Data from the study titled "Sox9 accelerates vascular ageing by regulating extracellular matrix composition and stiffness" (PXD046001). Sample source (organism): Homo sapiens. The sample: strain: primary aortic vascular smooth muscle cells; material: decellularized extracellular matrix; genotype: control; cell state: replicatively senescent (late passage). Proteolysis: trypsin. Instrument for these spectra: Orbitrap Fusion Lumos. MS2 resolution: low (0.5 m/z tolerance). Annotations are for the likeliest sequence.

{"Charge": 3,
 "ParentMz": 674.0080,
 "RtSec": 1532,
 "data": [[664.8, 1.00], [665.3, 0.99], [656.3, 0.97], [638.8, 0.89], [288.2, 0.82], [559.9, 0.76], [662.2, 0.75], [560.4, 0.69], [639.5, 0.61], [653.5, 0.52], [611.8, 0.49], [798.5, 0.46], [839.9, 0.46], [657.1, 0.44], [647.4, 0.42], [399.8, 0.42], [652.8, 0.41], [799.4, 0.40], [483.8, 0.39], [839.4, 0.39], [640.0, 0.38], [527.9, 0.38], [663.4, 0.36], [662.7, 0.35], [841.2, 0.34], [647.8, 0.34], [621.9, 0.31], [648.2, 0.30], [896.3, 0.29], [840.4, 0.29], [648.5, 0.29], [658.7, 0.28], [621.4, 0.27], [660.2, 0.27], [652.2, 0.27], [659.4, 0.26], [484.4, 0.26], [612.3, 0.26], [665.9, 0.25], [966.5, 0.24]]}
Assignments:
mz,ion
288.2,y2
798.5,y7
966.5,y9
483.8,y9^2
896.3,b8
660.2,b13^2
611.8,b12^2 or y12^2
Rank 1: EESREPAPASPAPAGVE(+57.02)IR
Conf.: long shot
Observed mass: 2019.002 Da